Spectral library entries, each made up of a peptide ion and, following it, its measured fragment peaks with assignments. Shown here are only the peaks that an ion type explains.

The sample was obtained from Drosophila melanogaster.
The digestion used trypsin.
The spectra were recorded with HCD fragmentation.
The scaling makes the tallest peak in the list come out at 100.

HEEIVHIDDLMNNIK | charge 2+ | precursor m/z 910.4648
110.072	89	H immonium
129.103	46	y1-H2O
147.114	28	y1
260.199	26	y2
267.111	100	b2
374.241	27	y3
378.142	50	b3-H2O
396.153	58	b3
481.243	21	a4
509.237	71	b4
608.309	48	b5
619.325	27	y5
723.842	26	b12(2+)
732.410	41	y6
745.366	40	b6
780.869	24	b13(2+)
858.451	38	b7
962.464	61	y8
1075.549	32	y9
1212.603	99	y10
1311.673	63	y11
1332.633	25	b11
Assignment confidence: 0.90

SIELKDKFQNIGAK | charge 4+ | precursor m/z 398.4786
101.072	5	Q immonium
102.056	6	E immonium
120.082	31	F immonium
129.066	4	internal GA
129.103	67	y1-H2O
130.087	31	y1-NH3
147.113	41	y1
173.129	100	a2
200.140	5	y2-H2O
201.124	16	b2
215.140	20	internal IE-CO
218.151	8	y2
243.135	11	internal IE
244.131	3	internal KD
258.146	10	y3-NH3
275.173	35	y3
330.167	4	b3
388.257	9	y4
485.275	3	y5-NH3
502.301	9	y5
574.827	9	y10(2+)
613.332	4	y6-NH3
630.359	6	y6
631.370	7	y11(2+)
695.891	3	y12(2+)
777.430	7	y7
1003.533	3	y9-NH3
1004.531	3	y9-NH3 isotope
1020.553	5	y9
Assignment confidence: 0.99